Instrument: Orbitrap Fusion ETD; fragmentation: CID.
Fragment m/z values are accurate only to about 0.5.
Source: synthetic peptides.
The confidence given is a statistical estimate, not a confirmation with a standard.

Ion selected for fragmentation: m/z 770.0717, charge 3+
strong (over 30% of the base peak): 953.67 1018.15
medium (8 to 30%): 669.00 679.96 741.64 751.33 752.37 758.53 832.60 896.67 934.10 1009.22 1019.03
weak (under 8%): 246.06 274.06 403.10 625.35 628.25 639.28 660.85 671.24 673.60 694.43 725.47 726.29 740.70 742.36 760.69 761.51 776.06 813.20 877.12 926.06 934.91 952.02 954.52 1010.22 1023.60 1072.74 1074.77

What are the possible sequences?
C[+57.0215]IENQLTLSFQSRLTELQK
Match probability: 99%
Other candidates: -

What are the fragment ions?
625.35 = y10++; 669.00 = y11++; 725.47 = y12++; 776.06 = y13++; 832.60 = y14++; 953.67 = y16++; 1018.15 = y17++; 1074.77 = y18++; 274.06 = b2+; 403.10 = b3+; 758.53 = b6+; 628.25 = b5-NH3+; 952.02 = b16-H2O++; 246.06 = a2+; 896.67 = y15++ or b15++; 1009.22 = y17-H2O++ or b17-NH3++

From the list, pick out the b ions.
b2, b3 and b6.

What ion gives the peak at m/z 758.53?
The identity of the m/z 758.53 peak is b6+: the first 6 residues (CIENQL), charge 1+.

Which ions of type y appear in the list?
y10, y11, y12, y13, y14, y16, y17 and y18.